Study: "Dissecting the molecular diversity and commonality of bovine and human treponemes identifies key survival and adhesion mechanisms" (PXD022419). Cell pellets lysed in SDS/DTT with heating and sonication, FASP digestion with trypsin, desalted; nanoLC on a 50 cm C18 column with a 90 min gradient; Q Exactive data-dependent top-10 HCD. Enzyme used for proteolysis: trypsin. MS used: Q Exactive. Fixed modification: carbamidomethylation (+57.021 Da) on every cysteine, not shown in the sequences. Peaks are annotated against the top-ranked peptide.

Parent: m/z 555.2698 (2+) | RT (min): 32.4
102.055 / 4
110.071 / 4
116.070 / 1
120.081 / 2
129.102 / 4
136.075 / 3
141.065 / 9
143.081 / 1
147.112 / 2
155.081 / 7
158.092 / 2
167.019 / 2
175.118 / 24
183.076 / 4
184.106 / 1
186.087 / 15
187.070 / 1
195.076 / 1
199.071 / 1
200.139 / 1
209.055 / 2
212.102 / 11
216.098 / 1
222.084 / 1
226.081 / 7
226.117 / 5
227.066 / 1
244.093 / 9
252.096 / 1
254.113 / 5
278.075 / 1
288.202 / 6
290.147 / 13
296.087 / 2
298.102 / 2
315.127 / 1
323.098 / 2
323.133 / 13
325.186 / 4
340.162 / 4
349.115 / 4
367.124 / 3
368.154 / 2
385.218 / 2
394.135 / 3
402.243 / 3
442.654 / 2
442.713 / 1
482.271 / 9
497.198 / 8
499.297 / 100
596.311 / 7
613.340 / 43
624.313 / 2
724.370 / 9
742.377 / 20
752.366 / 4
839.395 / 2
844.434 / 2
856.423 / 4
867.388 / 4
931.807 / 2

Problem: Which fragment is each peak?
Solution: imm E at 102.06, internal-AA at 143.08, a2 at 155.08, y1-NH3 at 158.09, y1 at 175.12, b2 at 183.08, internal-NP-CO at 184.11, internal-AN at 186.09, internal-NP at 212.10, internal-NE-CO at 216.10, internal-NE-H2O at 226.08, a3 at 226.12, internal-NE at 244.09, b3 at 254.11, y2 at 288.20, internal-ANE at 315.13, internal-PNI at 325.19, a4 at 340.16, b4 at 368.15, y3-NH3 at 385.22, y3 at 402.24, y4-NH3 at 482.27, b5 at 497.20, y4 at 499.30, y5-NH3 at 596.31, y5 at 613.34, y6-H2O at 724.37, y6 at 742.38, y7-NH3 at 839.40, y7 at 856.42

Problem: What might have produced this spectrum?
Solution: (pyro)-QAANENPNIR, probability 99%